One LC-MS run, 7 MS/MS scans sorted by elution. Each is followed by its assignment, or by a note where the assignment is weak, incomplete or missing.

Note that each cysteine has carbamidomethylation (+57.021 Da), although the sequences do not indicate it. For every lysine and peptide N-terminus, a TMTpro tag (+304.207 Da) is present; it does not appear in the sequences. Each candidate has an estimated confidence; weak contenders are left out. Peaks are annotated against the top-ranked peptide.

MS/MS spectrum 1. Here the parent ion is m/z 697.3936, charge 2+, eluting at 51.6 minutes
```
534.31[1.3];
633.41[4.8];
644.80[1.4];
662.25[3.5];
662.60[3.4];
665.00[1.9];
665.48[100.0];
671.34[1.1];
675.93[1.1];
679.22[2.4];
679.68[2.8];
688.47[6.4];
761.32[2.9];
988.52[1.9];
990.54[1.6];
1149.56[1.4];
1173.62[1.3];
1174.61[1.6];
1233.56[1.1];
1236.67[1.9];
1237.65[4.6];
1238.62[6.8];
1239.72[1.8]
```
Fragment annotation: {"y7": 761.32, "b4": 633.41, "p-H2O++": 688.47}
Call: TGAVPLTAM[+15.9949]GR
Confidence: 0.90
Competing matches: none
Calculated mass: 1392.7720 Da
Share of listed intensity explained: 9%
Cleavages seen: 1 of 10
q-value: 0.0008
Measured neutral mass: 1392.773 Da

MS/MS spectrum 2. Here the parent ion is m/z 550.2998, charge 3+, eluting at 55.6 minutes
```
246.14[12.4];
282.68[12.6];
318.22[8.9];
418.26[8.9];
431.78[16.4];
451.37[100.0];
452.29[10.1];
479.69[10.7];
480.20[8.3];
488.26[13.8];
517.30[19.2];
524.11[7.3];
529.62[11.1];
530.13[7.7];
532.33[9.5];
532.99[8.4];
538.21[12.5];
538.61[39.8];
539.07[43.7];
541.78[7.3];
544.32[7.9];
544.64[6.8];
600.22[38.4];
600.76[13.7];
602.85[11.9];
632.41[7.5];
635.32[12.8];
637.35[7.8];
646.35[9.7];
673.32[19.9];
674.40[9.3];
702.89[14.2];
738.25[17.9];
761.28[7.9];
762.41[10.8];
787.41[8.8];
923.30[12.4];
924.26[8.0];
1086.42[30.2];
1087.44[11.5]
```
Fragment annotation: {"y2 +AR": 246.14, "y4 +EL": 488.26, "y6 +GQ": 673.32, "y7 +N": 787.41, "b1 +L": 418.26, "b3 +VD": 632.41, "b4 +E": 761.28, "b11++": 738.25, "b6-H2O++": 479.69, "b2 or b7++": 517.30, "p-H2O+++": 544.32, "y6 13C": 674.40}
Call: LVDETNGQELAR
Confidence: 0.70
Competing matches: IVDETNGQELAR, probability 0.15
Leucine and isoleucine cannot be told apart here.
Measured neutral mass: 1647.878 Da

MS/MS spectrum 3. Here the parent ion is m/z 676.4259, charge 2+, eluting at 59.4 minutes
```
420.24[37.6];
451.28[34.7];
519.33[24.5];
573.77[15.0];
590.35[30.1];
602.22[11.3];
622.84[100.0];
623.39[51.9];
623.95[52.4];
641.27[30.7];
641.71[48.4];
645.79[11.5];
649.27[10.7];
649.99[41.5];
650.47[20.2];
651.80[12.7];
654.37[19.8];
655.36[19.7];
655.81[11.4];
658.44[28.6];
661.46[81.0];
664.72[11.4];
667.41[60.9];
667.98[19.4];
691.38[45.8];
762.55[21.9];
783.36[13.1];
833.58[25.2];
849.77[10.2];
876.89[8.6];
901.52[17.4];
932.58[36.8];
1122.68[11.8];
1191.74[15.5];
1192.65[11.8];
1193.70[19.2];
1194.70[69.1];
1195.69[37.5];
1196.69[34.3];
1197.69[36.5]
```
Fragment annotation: {"y1 +K": 451.28, "y3 +PL": 661.46, "y4 +T": 762.55, "y5 +A": 833.58, "y6 +V": 932.58, "b1 +D": 420.24, "b2 +V": 519.33, "b3 +A": 590.35, "b4 +T": 691.38, "b6 +PL": 901.52, "p-H2O++": 667.41}
Call: DVATPLK
Confidence: 0.99
Competing matches: none
Calculated mass: 1350.8368 Da
Share of listed intensity explained: 35%
Cleavages seen: 5 of 6
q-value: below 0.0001
Measured neutral mass: 1350.837 Da

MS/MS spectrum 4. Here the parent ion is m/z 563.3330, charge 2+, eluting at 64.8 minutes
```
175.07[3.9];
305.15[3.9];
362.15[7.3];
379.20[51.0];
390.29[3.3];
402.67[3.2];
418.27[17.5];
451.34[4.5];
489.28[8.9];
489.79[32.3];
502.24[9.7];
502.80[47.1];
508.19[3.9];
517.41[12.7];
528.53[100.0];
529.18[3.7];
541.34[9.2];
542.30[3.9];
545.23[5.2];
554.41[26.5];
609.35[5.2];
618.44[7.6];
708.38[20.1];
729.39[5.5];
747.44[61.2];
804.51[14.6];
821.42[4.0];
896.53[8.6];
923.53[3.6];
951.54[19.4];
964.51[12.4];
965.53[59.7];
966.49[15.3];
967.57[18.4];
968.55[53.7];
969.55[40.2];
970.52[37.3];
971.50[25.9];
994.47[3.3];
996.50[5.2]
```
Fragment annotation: {"y1 +R": 175.07, "y3 +GF": 379.20, "y4 +E": 508.19, "y5 +T": 609.35, "y6 +V": 708.38, "b1 +L": 418.27, "b2 +V": 517.41, "b3 +T": 618.44, "b4 +E": 747.44, "b5 +G": 804.51, "b6 +F": 951.54, "y3-NH3": 362.15, "b4-H2O": 729.39, "a1": 390.29, "a2": 489.28, "a6": 923.53, "p-H2O++": 554.41}
Call: LVTEGFR
Confidence: 0.99
Competing matches: none
Calculated mass: 1124.6514 Da
Share of listed intensity explained: 35%
Cleavages seen: 6 of 6
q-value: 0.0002
Measured neutral mass: 1124.651 Da

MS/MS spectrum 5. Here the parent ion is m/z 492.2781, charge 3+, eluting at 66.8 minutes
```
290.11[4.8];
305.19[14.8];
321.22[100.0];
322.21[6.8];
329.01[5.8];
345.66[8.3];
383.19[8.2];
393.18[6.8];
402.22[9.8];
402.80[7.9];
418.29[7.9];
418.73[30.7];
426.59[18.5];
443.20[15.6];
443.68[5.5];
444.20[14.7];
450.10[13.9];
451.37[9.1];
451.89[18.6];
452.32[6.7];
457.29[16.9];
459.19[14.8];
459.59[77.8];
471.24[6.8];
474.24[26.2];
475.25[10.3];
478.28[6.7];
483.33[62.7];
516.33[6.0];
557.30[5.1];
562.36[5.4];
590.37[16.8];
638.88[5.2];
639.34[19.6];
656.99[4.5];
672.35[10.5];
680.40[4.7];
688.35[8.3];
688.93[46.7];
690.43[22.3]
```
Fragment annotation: {"y6": 672.35, "y8++ +QL": 457.29, "b3 +GTV": 562.36, "b4 +Q": 690.43, "b5++ +L": 402.22, "b6++ +D": 459.59, "b7++ +L": 516.33}
Call: GTVQLDLDPGR
Confidence: 0.90
Competing matches: none
Calculated mass: 1473.8112 Da
Share of listed intensity explained: 21%
Cleavages seen: 5 of 10
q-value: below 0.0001
Measured neutral mass: 1473.812 Da

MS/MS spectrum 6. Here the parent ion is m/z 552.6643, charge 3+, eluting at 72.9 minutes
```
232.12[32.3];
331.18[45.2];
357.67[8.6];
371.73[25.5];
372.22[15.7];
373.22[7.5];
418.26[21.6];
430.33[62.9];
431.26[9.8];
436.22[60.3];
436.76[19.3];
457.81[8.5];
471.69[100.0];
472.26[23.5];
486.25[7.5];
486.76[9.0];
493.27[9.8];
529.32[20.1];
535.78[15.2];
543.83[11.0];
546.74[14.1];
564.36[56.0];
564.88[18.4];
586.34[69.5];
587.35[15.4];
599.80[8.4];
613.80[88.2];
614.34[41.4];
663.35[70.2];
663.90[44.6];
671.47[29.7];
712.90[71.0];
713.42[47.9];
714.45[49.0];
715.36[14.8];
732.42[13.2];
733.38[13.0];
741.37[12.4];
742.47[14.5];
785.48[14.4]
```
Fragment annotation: {"y2 +GR": 232.12, "y3 +V": 331.18, "y4 +V": 430.33, "y5 +V": 529.32, "y6 +G": 586.34, "y7 +Q": 714.45, "y7++": 357.67, "y8 +A": 785.48, "y9++ +E": 457.81, "y10++ +A": 493.27, "b1 +L": 418.26, "b4 +PGV": 671.47, "b5 +A": 742.47, "b7++ +EA": 471.69, "b8++ +Q": 535.78, "b9++ +G": 564.36, "b10++ +V": 613.80, "b11++ +V": 663.35, "b12++ +V": 712.90, "b13++ +G": 741.37, "b13-H2O++": 732.42, "p-H2O+++": 546.74, "y4 13C": 431.26, "y6 13C": 587.35, "y7 13C": 715.36}
Call: LPGVAEAQGVVVGR
Confidence: 0.99
Competing matches: none
Calculated mass: 1654.9691 Da
Share of listed intensity explained: 71%
Cleavages seen: 11 of 13
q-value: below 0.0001
Measured neutral mass: 1654.971 Da

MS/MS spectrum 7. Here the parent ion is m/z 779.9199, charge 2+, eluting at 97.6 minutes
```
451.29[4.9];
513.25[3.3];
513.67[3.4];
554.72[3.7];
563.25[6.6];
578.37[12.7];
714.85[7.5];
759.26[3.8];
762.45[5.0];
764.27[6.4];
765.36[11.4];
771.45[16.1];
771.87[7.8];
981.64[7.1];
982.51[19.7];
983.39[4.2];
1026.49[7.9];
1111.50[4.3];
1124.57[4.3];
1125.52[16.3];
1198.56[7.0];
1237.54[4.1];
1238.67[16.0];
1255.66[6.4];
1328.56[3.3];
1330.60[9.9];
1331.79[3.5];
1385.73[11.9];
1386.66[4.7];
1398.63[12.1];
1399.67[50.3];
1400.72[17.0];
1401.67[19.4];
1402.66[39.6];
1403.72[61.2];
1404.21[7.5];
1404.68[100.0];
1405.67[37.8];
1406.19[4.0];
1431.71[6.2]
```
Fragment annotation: {"y7": 981.64, "b3 +GSE": 578.37, "b4 +W": 764.27, "b7 +FNV": 1124.57, "b8 +I": 1237.54}
Call: GSEWFNVIFR
Confidence: 0.90
Competing matches: none
Calculated mass: 1557.8265 Da
Share of listed intensity explained: 6%
Cleavages seen: 4 of 9
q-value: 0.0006
Measured neutral mass: 1557.825 Da

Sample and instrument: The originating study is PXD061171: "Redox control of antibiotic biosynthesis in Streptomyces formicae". The analysed material came from Streptomyces formicae. Peptides were generated by digestion with trypsin. These are CID spectra acquired on Orbitrap Eclipse. MS2 resolution: low (0.5 m/z tolerance).